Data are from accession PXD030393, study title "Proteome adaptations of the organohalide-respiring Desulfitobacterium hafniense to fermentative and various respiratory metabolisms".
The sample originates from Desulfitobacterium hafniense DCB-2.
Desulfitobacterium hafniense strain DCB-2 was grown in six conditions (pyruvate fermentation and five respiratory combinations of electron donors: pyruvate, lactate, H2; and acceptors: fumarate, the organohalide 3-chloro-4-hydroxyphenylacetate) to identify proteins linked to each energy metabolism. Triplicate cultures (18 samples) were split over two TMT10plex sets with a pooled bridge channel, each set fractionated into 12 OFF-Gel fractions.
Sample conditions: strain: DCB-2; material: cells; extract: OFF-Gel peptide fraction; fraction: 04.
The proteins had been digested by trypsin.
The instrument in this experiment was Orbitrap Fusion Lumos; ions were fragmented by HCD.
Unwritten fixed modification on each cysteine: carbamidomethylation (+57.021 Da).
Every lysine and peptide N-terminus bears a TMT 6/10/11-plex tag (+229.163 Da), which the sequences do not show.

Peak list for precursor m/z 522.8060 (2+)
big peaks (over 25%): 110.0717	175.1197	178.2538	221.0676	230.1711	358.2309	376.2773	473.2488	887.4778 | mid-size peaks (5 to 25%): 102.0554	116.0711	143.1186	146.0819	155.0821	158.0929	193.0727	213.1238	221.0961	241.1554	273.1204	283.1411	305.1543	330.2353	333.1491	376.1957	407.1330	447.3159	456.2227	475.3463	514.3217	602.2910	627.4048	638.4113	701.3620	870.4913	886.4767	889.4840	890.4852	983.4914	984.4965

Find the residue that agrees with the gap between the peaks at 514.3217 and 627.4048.
Here the gap is 113.0831, a match for leucine or isoleucine (L/I) with its residue mass of 113.0841.

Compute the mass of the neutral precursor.
(m/z − 1.00728) × 2 = 1043.597 Da.

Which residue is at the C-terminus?
Arginine, i.e. R.

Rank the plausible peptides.
1) QVGLQDR [95%]

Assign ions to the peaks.
y1-NH3 158.0929; y1 175.1197; whole tag 230.1711; y2-NH3 273.1204; a1 330.2353; b1 358.2309; b3 514.3217; b4 627.4048; b6 870.4913

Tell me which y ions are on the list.
y1.